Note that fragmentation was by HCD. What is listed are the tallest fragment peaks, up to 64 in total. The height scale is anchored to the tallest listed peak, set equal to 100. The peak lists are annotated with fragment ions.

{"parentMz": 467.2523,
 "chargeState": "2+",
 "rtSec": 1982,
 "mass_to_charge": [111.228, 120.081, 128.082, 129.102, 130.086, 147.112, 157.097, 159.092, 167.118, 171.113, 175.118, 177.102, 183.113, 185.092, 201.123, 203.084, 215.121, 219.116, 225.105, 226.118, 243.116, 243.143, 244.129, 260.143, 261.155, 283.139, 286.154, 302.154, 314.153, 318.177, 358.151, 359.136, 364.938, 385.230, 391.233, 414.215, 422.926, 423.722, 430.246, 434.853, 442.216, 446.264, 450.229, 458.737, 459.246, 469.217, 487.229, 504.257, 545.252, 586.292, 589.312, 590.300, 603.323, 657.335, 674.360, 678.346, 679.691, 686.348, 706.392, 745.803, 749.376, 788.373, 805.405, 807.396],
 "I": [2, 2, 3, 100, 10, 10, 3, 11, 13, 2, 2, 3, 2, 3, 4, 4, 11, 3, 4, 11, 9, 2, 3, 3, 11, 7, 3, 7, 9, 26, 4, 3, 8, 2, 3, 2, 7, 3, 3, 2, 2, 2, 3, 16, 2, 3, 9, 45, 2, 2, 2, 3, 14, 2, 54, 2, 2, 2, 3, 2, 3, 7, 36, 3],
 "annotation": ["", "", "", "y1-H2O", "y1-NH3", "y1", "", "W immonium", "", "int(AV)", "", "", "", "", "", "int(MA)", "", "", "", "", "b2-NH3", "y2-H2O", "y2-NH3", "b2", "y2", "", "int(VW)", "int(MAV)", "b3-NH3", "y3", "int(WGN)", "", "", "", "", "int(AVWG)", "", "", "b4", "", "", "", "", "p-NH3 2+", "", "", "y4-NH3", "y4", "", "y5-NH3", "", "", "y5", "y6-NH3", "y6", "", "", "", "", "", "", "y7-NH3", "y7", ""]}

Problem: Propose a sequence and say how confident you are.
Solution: KMAVWGNK
Probability correct: 99%
Competing matches: -